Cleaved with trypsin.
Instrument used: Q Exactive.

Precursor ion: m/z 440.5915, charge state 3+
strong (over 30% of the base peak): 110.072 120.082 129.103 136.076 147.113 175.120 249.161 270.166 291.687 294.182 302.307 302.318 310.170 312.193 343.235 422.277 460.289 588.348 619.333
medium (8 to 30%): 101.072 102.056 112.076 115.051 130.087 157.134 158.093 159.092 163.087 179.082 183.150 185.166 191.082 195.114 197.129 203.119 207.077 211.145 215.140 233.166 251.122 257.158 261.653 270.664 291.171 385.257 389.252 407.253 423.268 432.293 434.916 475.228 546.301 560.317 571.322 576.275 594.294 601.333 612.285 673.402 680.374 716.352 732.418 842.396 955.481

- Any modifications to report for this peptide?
  No modifications to list.

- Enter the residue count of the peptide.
  It contains 11 residues.

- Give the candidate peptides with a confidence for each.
  #1 HRLPDLQATLR (99%)

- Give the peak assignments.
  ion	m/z
y1 +R	175.120
y3 +TL	389.252
y4 +A	460.289
y5 +Q	588.348
b3 +HRL	407.253
b5 +PD	619.333
b5^2+	310.170
b6 +L	732.418
y1-NH3	158.093
y5-NH3	571.322
p-NH3^3+	434.916
immonium Q	101.072
immonium H	110.072

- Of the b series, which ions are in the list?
  b3, b5 and b6.

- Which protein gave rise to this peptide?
  NCK interacting protein with SH3 domain (NCKIPSD, A0AAA9SB48), residues 656 to 666.

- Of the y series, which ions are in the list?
  y1, y3, y4 and y5.

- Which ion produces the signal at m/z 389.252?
  That's y3 at m/z 389.252, in other words the last 3 residues (TLR), charge 1+.